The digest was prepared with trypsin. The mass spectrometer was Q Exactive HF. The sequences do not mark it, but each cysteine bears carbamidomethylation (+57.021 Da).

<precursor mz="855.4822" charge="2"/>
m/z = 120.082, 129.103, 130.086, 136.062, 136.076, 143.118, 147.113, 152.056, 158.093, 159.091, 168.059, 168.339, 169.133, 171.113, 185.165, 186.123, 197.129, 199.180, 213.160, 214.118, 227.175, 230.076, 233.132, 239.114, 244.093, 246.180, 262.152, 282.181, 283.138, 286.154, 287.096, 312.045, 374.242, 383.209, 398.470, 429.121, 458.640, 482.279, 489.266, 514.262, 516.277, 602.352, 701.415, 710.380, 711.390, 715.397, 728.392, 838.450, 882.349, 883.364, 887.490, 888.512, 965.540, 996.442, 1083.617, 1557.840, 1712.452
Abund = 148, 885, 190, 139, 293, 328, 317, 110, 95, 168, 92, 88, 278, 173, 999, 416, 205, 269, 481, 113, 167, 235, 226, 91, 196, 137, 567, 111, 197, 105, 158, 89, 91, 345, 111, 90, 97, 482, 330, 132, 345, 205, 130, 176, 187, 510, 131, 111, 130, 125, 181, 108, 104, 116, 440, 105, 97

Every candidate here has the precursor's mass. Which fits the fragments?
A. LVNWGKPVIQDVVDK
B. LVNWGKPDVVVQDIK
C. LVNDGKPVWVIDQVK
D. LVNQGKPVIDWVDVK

LVNDGKPVWVIDQVK, candidate C. Matched b and y ions per candidate: 2 for A, 4 for B, 9 for C and 3 for D.

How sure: 99%
Peak annotations: y1-18 (129.103); y1-17 (130.086); y1 (147.113); imm(W) (159.091); a2 (185.165); b2 (213.160); y2 (246.180); int NDG (287.096); y3 (374.242); int PVW (383.209); int PVWV (482.279); y4 (489.266); int WVID (514.262); y5 (602.352); y6 (701.415); y7 (887.490); y9 (1083.617)